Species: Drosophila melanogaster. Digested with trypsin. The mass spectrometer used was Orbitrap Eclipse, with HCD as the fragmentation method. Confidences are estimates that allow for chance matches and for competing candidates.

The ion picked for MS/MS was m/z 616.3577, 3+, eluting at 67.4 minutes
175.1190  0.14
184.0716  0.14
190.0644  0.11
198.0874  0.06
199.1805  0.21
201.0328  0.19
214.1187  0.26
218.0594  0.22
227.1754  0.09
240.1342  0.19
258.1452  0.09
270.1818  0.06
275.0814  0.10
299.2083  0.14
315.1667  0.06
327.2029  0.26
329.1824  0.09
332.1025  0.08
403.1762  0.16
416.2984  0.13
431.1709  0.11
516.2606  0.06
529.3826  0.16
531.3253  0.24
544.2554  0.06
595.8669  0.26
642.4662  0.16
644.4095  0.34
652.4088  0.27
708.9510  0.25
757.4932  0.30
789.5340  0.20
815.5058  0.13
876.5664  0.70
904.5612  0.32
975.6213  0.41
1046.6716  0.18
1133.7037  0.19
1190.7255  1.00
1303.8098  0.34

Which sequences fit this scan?
GC[Carbamidomethyl]GGVIIGSAVSFLILKR
Confidence in the match: 99%
Other contenders: none

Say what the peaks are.
y(1) at 175.12, a(2) at 190.06, internal-II-CO at 199.18, internal-GGV at 214.12, b(2) at 218.06, internal-II at 227.18, internal-IGS-H2O at 240.13, internal-IGS at 258.15, internal-GVI at 270.18, b(3) at 275.08, internal-GSAV at 315.17, internal-GGVI at 327.20, internal-IGSA at 329.18, b(4) at 332.10, a(5) at 403.18, y(3) at 416.30, b(5) at 431.17, a(6) at 516.26, y(4) at 529.38, b(6) at 544.26, y(11)^2 at 595.87, y(5) at 642.47, y(12)^2 at 652.41, y(13)^2 at 708.95, y(6) at 789.53, y(16)^2 at 815.51, y(7) at 876.57, y(9) at 1046.67, y(10) at 1133.70, y(11) at 1190.73, y(12) at 1303.81

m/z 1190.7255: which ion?
The ion y(11) accounts for m/z 1190.7255: the last 11 residues (GSAVSFLILKR), charge 1+.